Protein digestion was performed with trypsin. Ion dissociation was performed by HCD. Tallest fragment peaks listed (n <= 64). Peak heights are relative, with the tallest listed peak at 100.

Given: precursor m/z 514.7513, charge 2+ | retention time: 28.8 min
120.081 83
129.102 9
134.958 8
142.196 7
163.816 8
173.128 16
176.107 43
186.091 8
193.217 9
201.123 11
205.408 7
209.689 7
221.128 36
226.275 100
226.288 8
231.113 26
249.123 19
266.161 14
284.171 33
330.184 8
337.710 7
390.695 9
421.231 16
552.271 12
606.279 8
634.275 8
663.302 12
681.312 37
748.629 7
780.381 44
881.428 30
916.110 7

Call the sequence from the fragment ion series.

The 2+ precursor at m/z 514.7513 corresponds to a neutral mass of 1027.488 Da.

y series (read from the C-terminus; start 19.018, water plus a proton):
y2 284.171: +265.153 = possibly H + K (order not shown)
y3 421.231: +137.060 = H
y4 552.271: +131.040 = M
y5 681.312: +129.041 = E
y6 780.381: +99.069 = V
y7 881.428: +101.047 = T
Last y ion to whole peptide (MH+): 147.07 = F

That gives FTVEMH[gap 265.153]; these steps do not settle the rest.

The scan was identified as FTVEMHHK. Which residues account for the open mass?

The gap of 265.153 is HK, calculated 265.154.
Total: 1027.491 Da calculated, 1027.488 Da from the precursor.

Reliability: very strong
Peaks accounted for: imm(F) (120.081); y1-H2O (129.102); TV-CO internal (173.128); TV internal (201.123); a2 (221.128); b2-H2O (231.113); b2 (249.123); y2-H2O (266.161); y2 (284.171); b3-H2O (330.184); y6++ (390.695); y3 (421.231); y4 (552.271); y5-H2O (663.302); y5 (681.312); y6 (780.381); y7 (881.428)